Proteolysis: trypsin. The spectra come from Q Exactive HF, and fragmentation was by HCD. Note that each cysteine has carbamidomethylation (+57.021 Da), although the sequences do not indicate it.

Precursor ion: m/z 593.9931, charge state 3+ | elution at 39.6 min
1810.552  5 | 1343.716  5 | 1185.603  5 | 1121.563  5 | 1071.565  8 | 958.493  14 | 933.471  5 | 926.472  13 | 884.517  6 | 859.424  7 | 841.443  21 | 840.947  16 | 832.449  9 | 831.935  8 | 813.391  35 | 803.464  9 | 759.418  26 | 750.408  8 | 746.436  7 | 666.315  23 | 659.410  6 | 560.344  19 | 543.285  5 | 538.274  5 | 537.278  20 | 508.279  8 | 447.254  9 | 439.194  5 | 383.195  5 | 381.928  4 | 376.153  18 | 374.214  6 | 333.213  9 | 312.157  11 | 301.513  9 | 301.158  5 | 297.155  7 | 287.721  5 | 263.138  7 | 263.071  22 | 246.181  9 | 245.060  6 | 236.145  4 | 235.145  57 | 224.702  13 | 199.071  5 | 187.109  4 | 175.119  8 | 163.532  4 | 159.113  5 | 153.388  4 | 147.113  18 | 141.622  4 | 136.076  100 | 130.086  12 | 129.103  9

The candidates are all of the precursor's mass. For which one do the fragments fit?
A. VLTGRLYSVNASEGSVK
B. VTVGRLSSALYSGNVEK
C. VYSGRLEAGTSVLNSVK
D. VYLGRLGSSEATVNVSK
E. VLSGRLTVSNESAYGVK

Best fit: C
Looking at matched b and y ions, we get 5 for A, 2 for B, 12 for C, 6 for D and 3 for E.

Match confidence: 98%
Identified fragments: 129.103 y1-H2O, 130.086 y1-NH3, 136.076 Y immonium, 147.113 y1, 159.113 internal SV-CO, 187.109 internal SV, 235.145 a2, 246.181 y2, 263.138 b2, 333.213 y3, 447.254 y4, 560.344 y5, 659.410 y6, 746.436 y7, 750.408 y15-H2O^2+, 759.418 y15^2+, 831.935 y16-H2O^2+, 832.449 y16-NH3^2+, 840.947 y16^2+, 841.443 y16^2+ iso1, 859.424 b8-NH3, 933.471 b9, 1121.563 b11
Likely co-fragmented peptide: M[+15.9949]DLFEYQAR, charge 2, m/z 594.77; its peaks: 175.119 y1, 263.071 b2, 374.214 y3, 376.153 b3, 537.278 y4, 813.391 y6, 926.472 y7